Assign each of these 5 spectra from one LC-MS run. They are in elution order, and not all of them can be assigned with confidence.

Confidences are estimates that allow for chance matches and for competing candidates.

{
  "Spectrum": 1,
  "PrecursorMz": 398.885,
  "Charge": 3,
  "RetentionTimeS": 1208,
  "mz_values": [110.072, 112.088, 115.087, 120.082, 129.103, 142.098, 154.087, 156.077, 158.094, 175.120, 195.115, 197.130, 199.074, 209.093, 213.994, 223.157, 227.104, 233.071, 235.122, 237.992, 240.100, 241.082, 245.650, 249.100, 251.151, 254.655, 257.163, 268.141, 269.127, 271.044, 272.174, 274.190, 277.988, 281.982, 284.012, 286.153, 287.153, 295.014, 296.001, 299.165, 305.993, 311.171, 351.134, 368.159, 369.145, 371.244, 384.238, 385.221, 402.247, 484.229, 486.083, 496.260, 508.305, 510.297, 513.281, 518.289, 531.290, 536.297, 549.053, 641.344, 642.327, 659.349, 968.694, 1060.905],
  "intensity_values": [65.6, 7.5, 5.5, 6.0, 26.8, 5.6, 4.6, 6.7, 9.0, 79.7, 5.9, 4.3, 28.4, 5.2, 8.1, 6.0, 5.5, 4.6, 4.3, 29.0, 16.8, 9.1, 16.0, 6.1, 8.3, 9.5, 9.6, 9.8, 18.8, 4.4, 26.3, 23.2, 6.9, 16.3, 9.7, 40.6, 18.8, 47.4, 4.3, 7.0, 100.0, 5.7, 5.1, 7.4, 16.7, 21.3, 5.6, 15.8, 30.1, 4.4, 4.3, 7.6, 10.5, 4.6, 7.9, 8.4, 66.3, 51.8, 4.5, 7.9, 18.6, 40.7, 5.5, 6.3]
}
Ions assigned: {"175.120": "y1 +R", "274.190": "y2 +V", "402.247": "y3 +Q", "531.290": "y4 +E", "659.349": "y5 +Q", "286.153": "b2 +ER", "536.297": "b4 +LH", "158.094": "y1-17", "257.163": "y2-17", "384.238": "y3-18", "385.221": "y3-17", "513.281": "y4-18", "641.344": "y5-18", "642.327": "y5-17", "268.141": "b2-18", "269.127": "b2-17", "518.289": "b4-18", "371.244": "a3", "508.305": "a4", "223.157": "int(LH-28)", "251.151": "int(LH)", "110.072": "Imm-H", "112.088": "Imm-R-17"}
What it could be:
1. ERLHQEQVR (99%)

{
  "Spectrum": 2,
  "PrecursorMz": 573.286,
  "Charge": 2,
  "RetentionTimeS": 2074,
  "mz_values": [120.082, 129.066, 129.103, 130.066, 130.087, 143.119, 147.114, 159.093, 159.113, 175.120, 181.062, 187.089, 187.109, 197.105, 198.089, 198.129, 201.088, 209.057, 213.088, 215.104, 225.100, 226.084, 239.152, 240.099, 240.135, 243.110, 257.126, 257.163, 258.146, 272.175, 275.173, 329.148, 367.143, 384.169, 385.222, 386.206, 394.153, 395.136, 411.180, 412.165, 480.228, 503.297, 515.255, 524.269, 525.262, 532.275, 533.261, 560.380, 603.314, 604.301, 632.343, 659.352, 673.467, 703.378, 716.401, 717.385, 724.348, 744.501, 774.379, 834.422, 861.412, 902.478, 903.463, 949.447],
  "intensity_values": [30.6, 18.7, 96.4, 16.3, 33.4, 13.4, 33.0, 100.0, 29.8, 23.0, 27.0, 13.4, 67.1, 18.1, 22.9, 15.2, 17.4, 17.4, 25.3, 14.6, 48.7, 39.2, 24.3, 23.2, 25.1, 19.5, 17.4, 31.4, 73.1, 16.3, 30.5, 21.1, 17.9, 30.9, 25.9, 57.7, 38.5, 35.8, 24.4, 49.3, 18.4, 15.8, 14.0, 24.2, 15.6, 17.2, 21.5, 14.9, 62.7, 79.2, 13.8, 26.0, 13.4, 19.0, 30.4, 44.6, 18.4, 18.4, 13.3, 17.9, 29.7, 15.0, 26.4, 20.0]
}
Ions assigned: {"147.114": "y1 +K", "275.173": "y2 +Q", "533.261": "y4 +EQ[+0.9840]", "604.301": "y5 +A", "717.385": "y6 +L", "903.463": "y7 +W", "243.110": "b2 +QN", "129.103": "y1-18", "130.087": "y1-17", "257.163": "y2-18", "258.146": "y2-17", "386.206": "y3-18", "515.255": "y4-18", "225.100": "b2-18", "226.084": "b2-17", "411.180": "b3-18", "412.165": "b3-17", "524.269": "b4-18", "724.348": "b6-18", "159.093": "Imm-W"}
What it could be:
1. QNWLAEQ[+0.9840]QK (99%)

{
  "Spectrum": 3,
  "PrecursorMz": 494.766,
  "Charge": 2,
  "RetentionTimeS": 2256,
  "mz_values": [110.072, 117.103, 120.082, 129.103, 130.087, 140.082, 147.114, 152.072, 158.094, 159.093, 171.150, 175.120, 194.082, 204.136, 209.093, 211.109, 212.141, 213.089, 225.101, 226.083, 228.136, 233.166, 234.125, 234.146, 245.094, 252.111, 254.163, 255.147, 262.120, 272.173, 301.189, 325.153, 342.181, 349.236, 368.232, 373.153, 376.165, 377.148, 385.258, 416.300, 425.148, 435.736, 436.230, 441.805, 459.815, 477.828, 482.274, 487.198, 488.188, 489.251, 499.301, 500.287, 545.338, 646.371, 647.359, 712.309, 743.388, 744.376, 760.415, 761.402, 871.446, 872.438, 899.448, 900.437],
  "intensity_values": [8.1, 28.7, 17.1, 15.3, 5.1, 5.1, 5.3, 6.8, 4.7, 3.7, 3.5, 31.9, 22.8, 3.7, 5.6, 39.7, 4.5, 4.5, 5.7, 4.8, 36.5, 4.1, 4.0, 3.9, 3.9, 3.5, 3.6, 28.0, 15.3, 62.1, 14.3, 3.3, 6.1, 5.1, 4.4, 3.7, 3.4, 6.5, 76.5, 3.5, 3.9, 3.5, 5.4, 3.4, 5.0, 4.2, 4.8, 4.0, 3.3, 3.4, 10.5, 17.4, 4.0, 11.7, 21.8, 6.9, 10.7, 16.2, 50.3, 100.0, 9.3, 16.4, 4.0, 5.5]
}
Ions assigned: {"175.120": "y1 +R", "272.173": "y2 +P", "385.258": "y3 +L", "500.287": "y4 +N[+0.9840]", "647.359": "y5 +F", "761.402": "y6 +N", "228.136": "b2 +VQ", "342.181": "b3 +N", "489.251": "b4 +F", "158.094": "y1-17", "254.163": "y2-18", "255.147": "y2-17", "368.232": "y3-17", "482.274": "y4-18", "744.376": "y6-17", "872.438": "y7-17", "211.109": "b2-17", "325.153": "b3-17", "234.125": "int(NF-28)", "262.120": "int(NF)", "377.148": "int(NFN[+0.9840])", "120.082": "Imm-F"}
What it could be:
1. VQNFN[+0.9840]LPR (99%)

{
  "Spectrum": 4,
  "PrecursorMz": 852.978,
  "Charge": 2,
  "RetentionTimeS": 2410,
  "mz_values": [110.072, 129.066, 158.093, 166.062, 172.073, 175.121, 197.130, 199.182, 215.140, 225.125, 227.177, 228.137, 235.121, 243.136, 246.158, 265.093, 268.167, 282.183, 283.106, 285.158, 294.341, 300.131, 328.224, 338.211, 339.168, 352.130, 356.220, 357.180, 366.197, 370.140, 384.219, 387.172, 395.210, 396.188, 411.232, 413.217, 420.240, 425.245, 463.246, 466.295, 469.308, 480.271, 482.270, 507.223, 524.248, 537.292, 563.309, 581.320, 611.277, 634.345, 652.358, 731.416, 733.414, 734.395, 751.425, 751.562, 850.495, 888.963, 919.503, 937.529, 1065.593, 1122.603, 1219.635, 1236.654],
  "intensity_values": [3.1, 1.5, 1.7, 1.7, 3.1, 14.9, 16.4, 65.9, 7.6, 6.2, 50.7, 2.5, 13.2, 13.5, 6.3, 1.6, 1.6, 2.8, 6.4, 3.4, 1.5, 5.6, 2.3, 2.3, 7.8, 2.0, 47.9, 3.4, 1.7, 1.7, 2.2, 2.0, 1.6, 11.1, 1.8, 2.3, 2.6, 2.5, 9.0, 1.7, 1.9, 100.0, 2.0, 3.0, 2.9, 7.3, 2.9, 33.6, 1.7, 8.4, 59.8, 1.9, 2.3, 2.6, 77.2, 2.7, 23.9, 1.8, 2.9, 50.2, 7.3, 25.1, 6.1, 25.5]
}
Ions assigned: {"175.121": "y1 +R", "246.158": "y2 +A", "480.271": "y4 +PH", "581.320": "y5 +T", "652.358": "y6 +A", "751.425": "y7 +V", "850.495": "y8 +V", "937.529": "y9 +S", "1065.593": "y10 +Q", "1122.603": "y11 +G", "1236.654": "y12 +N", "227.177": "b2 +II", "356.220": "b3 +E", "469.308": "b4 +I", "158.093": "y1-17", "463.246": "y4-17", "563.309": "y5-18", "634.345": "y6-18", "733.414": "y7-18", "734.395": "y7-17", "1219.635": "y12-17", "338.211": "b3-18", "199.182": "a2", "328.224": "a3", "172.073": "int(NG)", "215.140": "int(IE-28)", "225.125": "int(IE-18)", "228.137": "int(IN)", "235.121": "int(PH)", "243.136": "int(IE)", "285.158": "int(ING)", "300.131": "int(NGQ)", "339.168": "int(EIN-18)", "357.180": "int(EIN)", "413.217": "int(INGQ)", "110.072": "Imm-H"}
What it could be:
1. IIEINGQSVVATPHAR (99%)

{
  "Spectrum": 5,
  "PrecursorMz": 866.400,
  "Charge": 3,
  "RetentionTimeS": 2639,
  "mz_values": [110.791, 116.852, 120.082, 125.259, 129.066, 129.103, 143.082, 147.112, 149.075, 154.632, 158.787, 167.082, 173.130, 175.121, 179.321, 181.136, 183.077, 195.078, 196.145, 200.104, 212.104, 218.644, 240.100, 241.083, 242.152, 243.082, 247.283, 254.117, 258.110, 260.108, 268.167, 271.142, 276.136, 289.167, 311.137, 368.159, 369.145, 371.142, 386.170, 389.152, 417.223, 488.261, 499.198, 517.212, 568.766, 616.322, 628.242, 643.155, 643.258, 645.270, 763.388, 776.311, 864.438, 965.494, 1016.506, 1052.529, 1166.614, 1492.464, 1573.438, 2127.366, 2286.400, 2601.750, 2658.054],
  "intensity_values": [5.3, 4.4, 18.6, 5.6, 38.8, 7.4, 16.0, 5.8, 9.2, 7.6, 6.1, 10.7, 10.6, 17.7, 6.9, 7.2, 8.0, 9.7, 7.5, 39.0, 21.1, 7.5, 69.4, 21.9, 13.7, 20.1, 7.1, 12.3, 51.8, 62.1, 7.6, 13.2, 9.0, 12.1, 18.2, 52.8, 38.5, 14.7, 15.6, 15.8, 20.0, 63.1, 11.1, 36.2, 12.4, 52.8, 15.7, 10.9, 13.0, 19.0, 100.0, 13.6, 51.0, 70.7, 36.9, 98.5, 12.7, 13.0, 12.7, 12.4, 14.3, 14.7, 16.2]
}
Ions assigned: {"175.121": "y1 +R", "289.167": "y2 +N", "417.223": "y3 +Q", "488.261": "y4 +A", "616.322": "y5 +Q", "763.388": "y6 +F", "864.438": "y7 +T", "965.494": "y8 +T", "1052.529": "y9 +S", "260.108": "b2 +MQ", "389.152": "b3 +E", "517.212": "b4 +Q", "645.270": "b5 +Q", "776.311": "b6 +M", "243.082": "b2-17", "371.142": "b3-18", "499.198": "b4-18", "628.242": "b5-17", "143.082": "int(AA)", "200.104": "int(AQ)", "240.100": "int(QE-18)", "242.152": "int(QL)", "258.110": "int(QE)", "271.142": "int(AAQ)", "276.136": "int(FQ)", "368.159": "int(QEQ-18)", "386.170": "int(QEQ)", "120.082": "Imm-F"}
What it could be:
1. MQEQQMQEQ[+0.9840]AAQLSTTFQAQNR (35%)
2. MQEQQMQEQAAQ[+0.9840]LSTTFQAQNR (35%)
3. MQEQQMQ[+0.9840]EQAAQLSTTFQAQNR (30%)
Too few site-determining ions to place the modification firmly.

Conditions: This one is from Homo sapiens. The sample was digested using trypsin. Precursors were fragmented using HCD.